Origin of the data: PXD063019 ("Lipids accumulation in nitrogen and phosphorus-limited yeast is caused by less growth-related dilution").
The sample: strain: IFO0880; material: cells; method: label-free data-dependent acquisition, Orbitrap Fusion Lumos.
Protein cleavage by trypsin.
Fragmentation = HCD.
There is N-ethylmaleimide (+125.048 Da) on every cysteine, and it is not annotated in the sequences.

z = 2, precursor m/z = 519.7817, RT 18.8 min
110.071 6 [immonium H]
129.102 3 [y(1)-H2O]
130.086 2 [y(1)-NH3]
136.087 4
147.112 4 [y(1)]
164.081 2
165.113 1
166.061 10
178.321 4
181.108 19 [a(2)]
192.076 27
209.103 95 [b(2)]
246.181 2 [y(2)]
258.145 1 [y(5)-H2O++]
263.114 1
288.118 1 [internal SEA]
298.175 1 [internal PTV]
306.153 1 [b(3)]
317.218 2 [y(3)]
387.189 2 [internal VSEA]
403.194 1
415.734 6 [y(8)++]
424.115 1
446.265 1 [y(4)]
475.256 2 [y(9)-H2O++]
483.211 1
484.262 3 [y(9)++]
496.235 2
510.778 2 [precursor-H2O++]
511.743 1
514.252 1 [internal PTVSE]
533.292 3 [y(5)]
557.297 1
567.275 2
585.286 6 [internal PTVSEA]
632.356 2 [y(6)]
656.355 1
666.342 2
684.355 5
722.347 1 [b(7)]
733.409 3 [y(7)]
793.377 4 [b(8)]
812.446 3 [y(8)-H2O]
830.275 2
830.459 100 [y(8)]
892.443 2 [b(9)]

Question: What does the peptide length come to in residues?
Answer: Its length is 10 residues.

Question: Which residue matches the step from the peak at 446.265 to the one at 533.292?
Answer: The residue mass of serine (S) is 87.032, which matches the gap of 87.027.

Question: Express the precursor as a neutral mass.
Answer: 1037.549 Da, which is the difference m/z − 1.00728 multiplied by 2.

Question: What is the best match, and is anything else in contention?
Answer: AHPTVSEAVK
ID confidence: almost certain
Other contenders: none found

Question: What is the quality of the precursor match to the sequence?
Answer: Taking 519.7826 as the calculated m/z, the error equals -1.6 ppm.